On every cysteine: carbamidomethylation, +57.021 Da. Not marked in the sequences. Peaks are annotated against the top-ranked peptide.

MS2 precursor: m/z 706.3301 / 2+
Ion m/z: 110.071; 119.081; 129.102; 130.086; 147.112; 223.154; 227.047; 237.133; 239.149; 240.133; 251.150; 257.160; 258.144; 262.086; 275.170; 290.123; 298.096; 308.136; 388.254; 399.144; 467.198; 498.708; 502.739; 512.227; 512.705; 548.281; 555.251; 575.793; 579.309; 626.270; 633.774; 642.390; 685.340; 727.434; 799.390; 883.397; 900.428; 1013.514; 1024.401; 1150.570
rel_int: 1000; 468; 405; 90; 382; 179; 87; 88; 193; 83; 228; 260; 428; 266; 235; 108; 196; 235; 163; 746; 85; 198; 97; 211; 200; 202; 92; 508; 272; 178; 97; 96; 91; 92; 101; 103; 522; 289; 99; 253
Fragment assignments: y(1)+ (147.112), y(2)+ (275.170), y(3)+ (388.254), y(4)+ (548.281), y(5)+ (685.340), y(6)+ (799.390), y(7)+ (900.428), y(8)+ (1013.514), y(9)+ (1150.570), y(9)++ (575.793), b(2)+ (262.086), b(3)+ (399.144), b(4)+ (512.227), b(8)+ (1024.401), b(8)++ (512.705), y(1)-H2O+ (129.102), y(1)-NH3+ (130.086), y(2)-H2O+ (257.160), y(2)-NH3+ (258.144), y(7)-NH3+ (883.397), internal HL-CO (223.154), internal HL (251.150), internal CH (298.096), imm. H (110.071)
Candidates, best first: {"TCHLTNHCIQK": "99%"}
Elemental formula: C57H94N20O18S2; Cleavages seen: 9 of 10; Organism: Homo sapiens; Measured neutral mass: 1410.646 Da

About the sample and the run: organism=Homo sapiens. Spectra were acquired by HCD fragmentation.